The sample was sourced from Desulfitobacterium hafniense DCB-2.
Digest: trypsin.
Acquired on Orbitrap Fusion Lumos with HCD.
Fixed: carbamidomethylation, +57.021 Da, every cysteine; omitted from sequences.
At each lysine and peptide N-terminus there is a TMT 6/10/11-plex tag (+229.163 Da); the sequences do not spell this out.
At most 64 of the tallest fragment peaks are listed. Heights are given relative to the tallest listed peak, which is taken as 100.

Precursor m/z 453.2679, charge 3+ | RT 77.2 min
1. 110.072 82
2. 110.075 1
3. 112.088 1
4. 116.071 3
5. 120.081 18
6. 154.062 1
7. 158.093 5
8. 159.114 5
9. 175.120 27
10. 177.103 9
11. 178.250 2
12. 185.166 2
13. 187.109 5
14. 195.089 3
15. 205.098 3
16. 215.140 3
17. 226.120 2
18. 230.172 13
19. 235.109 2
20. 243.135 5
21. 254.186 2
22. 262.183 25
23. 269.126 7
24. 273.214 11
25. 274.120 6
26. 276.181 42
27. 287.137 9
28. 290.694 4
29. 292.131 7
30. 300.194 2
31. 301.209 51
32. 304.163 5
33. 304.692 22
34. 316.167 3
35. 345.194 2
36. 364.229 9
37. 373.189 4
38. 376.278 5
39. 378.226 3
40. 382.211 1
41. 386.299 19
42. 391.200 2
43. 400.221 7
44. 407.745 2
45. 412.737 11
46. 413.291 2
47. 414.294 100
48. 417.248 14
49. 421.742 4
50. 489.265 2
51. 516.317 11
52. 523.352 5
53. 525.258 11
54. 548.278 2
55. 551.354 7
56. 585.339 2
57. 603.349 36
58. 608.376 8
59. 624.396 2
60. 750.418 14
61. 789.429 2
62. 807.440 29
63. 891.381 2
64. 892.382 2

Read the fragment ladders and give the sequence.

From precursor m/z 453.2679 and charge 3+, the neutral mass comes to 1356.782 Da.

The y series goes from the C-terminus, and its starting value is water plus a proton (19.018):
y1 175.120: +156.102 = R
y2 304.163: +129.043 = E
y3 417.248: +113.085 = L/I
y4 516.317: +99.069 = V
y5 603.349: +87.032 = S
y6 750.418: +147.069 = F
y7 807.440: +57.022 = G
From the final y ion to the full peptide (MH+): 550.35 = a stretch of undetermined residues

b ions in order from the N-terminus, measured from a proton (1.007):
b1 301.209: +300.202 = A with the terminal +229.16
b2 414.294: +113.085 = L/I
b3 551.354: +137.060 = H
b4 608.376: +57.022 = G

The peptide matched here is ALHGFSVIER; its mass is calculated as 1356.772 Da. The steps do not tell L from I, so the letters chosen there are not shown by the ladders.

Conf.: near certain
Peak annotations: 175.120: y1 | 304.163: y2 | 417.248: y3 | 516.317: y4 | 603.349: y5 | 750.418: y6 | 807.440: y7 | 301.209: b1 | 414.294: b2 | 551.354: b3 | 276.181: b3^2 | 608.376: b4 | 304.692: b4^2 | 378.226: b5^2 | 421.742: b6^2 | 158.093: y1-NH3 | 287.137: y2-NH3 | 400.221: y3-NH3 | 585.339: y5-H2O | 789.429: y7-H2O | 412.737: b6-H2O^2 | 273.214: a1 | 386.299: a2 | 159.114: internal SV-CO | 177.103: internal GF-CO | 187.109: internal SV | 195.089: internal HG | 205.098: internal GF | 215.140: internal IE-CO | 235.109: internal FS | 243.135: internal IE | 274.120: internal GFS-H2O | 292.131: internal GFS | 300.194: internal SVI | 391.200: internal GFSV | 110.072: Imm-H | 112.088: Imm-R-NH3 | 120.081: Imm-F | 230.172: whole tag